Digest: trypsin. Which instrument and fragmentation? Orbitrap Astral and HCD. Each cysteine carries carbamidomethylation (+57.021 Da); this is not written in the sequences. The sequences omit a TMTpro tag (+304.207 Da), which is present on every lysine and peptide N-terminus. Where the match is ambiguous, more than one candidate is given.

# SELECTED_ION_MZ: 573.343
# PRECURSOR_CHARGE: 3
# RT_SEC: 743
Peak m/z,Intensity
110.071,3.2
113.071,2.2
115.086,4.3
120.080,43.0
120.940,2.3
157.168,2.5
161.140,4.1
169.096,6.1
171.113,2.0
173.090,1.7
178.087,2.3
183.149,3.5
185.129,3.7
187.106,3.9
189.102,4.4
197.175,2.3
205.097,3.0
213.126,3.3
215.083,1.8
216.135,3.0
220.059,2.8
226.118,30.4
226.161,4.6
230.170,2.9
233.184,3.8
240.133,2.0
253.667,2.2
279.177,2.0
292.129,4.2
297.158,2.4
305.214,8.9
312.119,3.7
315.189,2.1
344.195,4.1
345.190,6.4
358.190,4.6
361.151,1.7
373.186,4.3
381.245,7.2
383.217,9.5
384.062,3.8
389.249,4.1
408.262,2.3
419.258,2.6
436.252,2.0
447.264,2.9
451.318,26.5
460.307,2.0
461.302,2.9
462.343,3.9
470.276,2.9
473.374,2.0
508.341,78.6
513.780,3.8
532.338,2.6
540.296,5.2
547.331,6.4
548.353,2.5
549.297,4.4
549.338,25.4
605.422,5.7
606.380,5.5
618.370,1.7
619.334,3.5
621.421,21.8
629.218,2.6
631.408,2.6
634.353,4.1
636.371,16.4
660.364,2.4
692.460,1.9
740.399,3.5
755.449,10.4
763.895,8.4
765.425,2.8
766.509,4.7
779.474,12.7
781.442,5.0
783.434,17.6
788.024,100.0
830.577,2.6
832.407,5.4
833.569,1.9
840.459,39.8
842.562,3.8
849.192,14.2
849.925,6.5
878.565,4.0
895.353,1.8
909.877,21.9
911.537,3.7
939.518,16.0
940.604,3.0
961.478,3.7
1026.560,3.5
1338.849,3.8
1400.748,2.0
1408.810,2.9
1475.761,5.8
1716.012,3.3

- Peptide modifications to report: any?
  No, there is none to report.

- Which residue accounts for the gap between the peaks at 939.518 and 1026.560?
  Measured gap 87.042 versus residue mass 87.032: a match to serine (S).

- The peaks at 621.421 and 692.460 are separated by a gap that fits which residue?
  The gap comes to 71.039. The residue that fits is alanine (A), residue mass 71.037.

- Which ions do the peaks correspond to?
  451.318 y1; 226.161 y1++; 508.341 y2; 621.421 y3; 692.460 y4; 878.565 y6; 436.252 b1; 549.338 b2; 636.371 b3; 783.434 b4; 840.459 b5; 939.518 b6; 1026.560 b7; 381.245 y5-H2O++; 618.370 b3-H2O; 765.425 b4-H2O; 408.262 a1; 169.096 int(VS-H2O); 171.113 int(LG); 185.129 int(AL); 187.106 int(VS); 205.097 int(FG); 292.129 int(SFG); 120.080 imm F; 305.214 cleaved tag

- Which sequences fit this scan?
  MLSFGVSALGK (confidence 99%)

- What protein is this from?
  Protein AHNAK2 (AHNAK2, Q8IVF2), residues 2325 to 2335.

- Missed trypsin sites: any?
  No missed sites.

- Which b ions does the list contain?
  b1, b2, b3, b4, b5, b6 and b7.